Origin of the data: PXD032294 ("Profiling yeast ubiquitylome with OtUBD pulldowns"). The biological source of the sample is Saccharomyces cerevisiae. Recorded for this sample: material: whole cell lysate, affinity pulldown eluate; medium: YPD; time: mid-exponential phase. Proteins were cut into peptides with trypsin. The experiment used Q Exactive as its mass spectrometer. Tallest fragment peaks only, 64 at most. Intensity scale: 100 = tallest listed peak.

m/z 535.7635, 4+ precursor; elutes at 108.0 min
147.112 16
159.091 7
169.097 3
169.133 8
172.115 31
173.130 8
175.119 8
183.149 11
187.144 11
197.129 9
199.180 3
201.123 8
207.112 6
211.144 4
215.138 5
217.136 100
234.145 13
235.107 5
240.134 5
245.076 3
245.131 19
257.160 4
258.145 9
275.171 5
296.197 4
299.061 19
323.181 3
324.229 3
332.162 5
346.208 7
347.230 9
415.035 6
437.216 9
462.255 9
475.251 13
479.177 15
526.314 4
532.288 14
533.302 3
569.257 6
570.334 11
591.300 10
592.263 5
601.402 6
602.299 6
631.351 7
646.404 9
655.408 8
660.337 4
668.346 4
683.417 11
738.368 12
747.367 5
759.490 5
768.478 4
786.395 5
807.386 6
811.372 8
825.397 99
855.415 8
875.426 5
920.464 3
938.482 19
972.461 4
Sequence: KGHPIIIC[Methylthio]NENDEVWAQK
Certainty: 90%
Molecular formula: C93H146N26O28S2; Monoisotopic mass: 2139.0241 Da; Matched intensity: 14%; From protein: Glutamine--fructose-6-phosphate aminotransferase [isomerizing] (GFA1, P14742); Residues: 645-662; Species: Saccharomyces cerevisiae; Measured neutral mass: 2139.025 Da
Peak identities: 147.112 is y1+ | 159.091 is imm W | 169.097 is b2-NH3+ | 257.160 is y2-H2O+ | 258.145 is y2-NH3+ | 275.171 is y2+ | 323.181 is b3+ | 346.208 is y3+ | 532.288 is y4+ | 631.351 is y5+ | 646.404 is b6+ | 759.490 is b7+ | 875.426 is y7+